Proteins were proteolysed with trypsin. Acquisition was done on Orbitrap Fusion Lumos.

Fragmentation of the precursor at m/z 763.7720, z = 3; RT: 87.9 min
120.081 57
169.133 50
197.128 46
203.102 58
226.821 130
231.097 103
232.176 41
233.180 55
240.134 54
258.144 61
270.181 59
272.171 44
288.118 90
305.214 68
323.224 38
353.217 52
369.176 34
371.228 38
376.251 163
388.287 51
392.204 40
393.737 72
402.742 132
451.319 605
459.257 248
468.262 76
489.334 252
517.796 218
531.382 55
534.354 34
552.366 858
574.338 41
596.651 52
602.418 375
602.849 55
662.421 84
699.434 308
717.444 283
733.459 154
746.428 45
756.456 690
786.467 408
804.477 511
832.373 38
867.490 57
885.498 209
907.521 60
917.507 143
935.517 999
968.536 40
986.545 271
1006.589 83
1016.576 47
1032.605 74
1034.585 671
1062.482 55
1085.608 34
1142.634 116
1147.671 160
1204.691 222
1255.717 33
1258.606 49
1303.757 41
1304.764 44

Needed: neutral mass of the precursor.
Using (m/z − 1.00728) × 3, the mass is 2288.294 Da.

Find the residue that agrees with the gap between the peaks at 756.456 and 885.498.
A residue mass of 129.043, that of glutamate (E), matches the observed gap of 129.042.

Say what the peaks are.
- 451.319: y1 +K[TMTpro]
- 552.366: y2 +T
- 699.434: y3 +F
- 756.456: y4 +G
- 885.498: y5 +E
- 986.545: y6 +T
- 1085.608: y7 +V
- 1142.634: y8 +G
- 1255.717: y9 +I
- 376.251: b1 +[TMTpro]-A
- 489.334: b2 +L
- 602.418: b3 +L
- 717.444: b4 +N[Deamidated]
- 804.477: b5 +S
- 935.517: b6 +M
- 1034.585: b7 +V
- 1147.671: b8 +I
- 1204.691: b9 +G
- 1303.757: b10 +V
- 534.354: y2-H2O
- 867.490: y5-H2O
- 968.536: y6-H2O
- 786.467: b5-H2O
- 917.507: b6-H2O
- 1016.576: b7-H2O
- 907.521: a6
- 1006.589: a7
- 203.102: int(TE-CO)
- 231.097: int(TE)
- 240.134: int(GVT-H2O)
- 258.144: int(GVT)
- 270.181: int(VIG)
- 288.118: int(TEG)
- 371.228: int(IGVT)
- 120.081: imm. F
- 305.214: intact tag
- 1304.764: b10 isotope

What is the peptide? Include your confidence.
[TMTpro]-ALLN[Deamidated]SMVIGVTEGFTK[TMTpro] (0.99)